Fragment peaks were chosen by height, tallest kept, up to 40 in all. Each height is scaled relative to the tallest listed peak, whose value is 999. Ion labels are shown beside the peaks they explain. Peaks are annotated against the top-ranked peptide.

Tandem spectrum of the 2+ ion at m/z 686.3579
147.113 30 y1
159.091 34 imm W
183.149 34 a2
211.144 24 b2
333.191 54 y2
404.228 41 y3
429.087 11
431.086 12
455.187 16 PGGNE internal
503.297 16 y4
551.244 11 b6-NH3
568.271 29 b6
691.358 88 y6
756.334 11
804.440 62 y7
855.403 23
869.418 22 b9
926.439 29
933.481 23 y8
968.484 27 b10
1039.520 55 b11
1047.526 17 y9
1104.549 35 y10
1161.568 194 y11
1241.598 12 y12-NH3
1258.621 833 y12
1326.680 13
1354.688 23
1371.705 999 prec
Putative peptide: LPGGNEIGMVAWK
Probability correct: 99%
Chemical formula: C62H98N16O17S; Matched intensity: 96%; From protein: Acetyl-CoA carboxylase 1 (Acaca, Q5SWU9); Protein's organism: Mus musculus; Measured neutral mass: 1370.701 Da; Order not fixed by the main ion series: G8-M9

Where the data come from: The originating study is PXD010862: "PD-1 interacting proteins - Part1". Species sampled: Mus musculus. Short-term expanded CD4+ T cells were lysed in n-dodecyl-β-maltoside buffer. Affinity purification was on Strep-Tactin beads with D-biotin elution, then tryptic digestion. Analysis was on an Orbitrap Fusion Lumos using DDA HCD for the spectral library and SWATH-MS for quantification. Digested with trypsin. Acquired on Orbitrap Fusion Lumos. Fragment m/z values are singly charged equivalents where a charge could be assigned, and as recorded otherwise.